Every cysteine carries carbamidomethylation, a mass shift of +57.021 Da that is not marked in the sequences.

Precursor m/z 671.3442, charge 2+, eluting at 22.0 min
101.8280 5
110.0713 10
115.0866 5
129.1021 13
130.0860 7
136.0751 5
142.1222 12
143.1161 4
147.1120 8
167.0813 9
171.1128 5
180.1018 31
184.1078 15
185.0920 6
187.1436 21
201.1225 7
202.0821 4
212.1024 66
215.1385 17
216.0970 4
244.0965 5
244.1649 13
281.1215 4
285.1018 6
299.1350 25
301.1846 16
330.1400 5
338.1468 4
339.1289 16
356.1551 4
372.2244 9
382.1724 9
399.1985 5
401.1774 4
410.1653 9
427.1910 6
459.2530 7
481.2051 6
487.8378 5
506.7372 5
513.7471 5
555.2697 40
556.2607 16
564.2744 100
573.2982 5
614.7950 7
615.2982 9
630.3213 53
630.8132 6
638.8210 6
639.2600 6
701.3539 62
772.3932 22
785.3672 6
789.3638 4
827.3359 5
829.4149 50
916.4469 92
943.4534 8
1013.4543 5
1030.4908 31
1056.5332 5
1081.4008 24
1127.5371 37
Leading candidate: ITPNSGAAGNSAGPK 99%
Chemical formula: C55H92N18O21
Monoisotopic mass: 1340.6684 Da
Explained intensity: 75%
Cleavages seen: 14 of 14
Observed mass: 1340.674 Da
Marked peaks: 129.1021 [y1-H2O+] | 130.0860 [y1-NH3+] | 147.1120 [y1+] | 184.1078 [int. PN-CO] | 187.1436 [a2+] | 202.0821 [int. NS] | 212.1024 [int. PN] | 215.1385 [b2+] | 216.0970 [int. SGA] | 244.1649 [y2+] | 281.1215 [int. PNS-H2O] | 299.1350 [int. PNS] | 301.1846 [y3+] | 330.1400 [int. NSGA] | 356.1551 [int. PNSG] | 372.2244 [y4+] | 427.1910 [int. PNSGA] | 459.2530 [y5+] | 506.7372 [y12-H2O++] | 555.2697 [y13-H2O++] | 564.2744 [y13++] | 573.2982 [y6+] | 614.7950 [y14++] | 615.2982 [y14++ isotope] | 630.3213 [y7+] | 701.3539 [y8+] | 772.3932 [y9+] | 829.4149 [y10+] | 916.4469 [y11+] | 1013.4543 [y12-NH3+] | 1030.4908 [y12+] | 1127.5371 [y13+]

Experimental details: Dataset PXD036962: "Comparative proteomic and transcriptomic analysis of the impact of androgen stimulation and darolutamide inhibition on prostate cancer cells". The sample was prepared from Homo sapiens. Digest: trypsin. Spectra were acquired by HCD fragmentation; the instrument was Q Exactive Plus.